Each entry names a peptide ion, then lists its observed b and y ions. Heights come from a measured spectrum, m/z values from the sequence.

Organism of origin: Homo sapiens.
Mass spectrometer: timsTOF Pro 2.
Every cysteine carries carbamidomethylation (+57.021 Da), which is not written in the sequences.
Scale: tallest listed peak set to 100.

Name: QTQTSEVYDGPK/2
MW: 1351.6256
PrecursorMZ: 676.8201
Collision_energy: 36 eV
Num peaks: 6
579.28 50 y5
678.35 100 y6
807.39 57 y7
894.42 21 y8
995.47 40 y9
1123.53 90 y10

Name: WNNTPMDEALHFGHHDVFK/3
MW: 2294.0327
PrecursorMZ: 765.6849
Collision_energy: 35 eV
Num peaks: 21
294.18 81 y2
301.13 100 b2
393.25 60 y3
516.22 66 b4
618.82 70 y10++
645.34 28 y5
654.34 63 y11++
655.29 88 b11++
757.33 35 b13++
776.37 78 y13++
782.39 18 y6
839.42 42 y7
841.89 48 y14++
859.34 69 b7
890.42 71 y15++
940.94 89 y16++
986.48 62 y8
997.96 59 y17++
1054.98 62 y18++
1074.97 55 b18++
1123.54 22 y9

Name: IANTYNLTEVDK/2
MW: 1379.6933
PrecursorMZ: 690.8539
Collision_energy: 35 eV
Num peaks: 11
299.17 26 b3
400.22 34 b4
563.28 16 b5
591.30 32 y5
704.38 22 y6
818.43 100 y7
981.49 3 y8
1020.50 22 b9
1082.54 13 y9
1196.58 26 y10
1267.62 32 y11

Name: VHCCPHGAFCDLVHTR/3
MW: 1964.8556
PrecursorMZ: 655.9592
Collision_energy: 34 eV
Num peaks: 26
276.17 63 y2
397.17 42 b3
413.23 40 y3
424.67 37 b7++
460.19 55 b8++
512.29 67 y4
524.26 25 y8++
557.20 25 b4
588.28 67 y10++
625.38 90 y5
656.81 41 y11++
671.25 56 b11++
705.34 63 y12++
727.79 49 b12++
740.40 58 y6
791.31 11 b6
848.33 38 b7
865.37 63 y14++
896.38 66 b15++
900.44 42 y7
933.90 100 y15++
1047.50 15 y8
1066.43 46 b9
1118.54 30 y9
1175.56 65 y10
1312.62 33 y11

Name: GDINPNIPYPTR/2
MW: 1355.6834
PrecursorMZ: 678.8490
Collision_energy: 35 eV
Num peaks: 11
286.14 17 b3
373.22 19 y3
400.18 19 b4
536.28 46 y4
633.34 100 y5
724.36 14 b7
746.42 23 y6
860.46 26 y7
957.52 35 y8
984.48 9 b9
1071.56 21 y9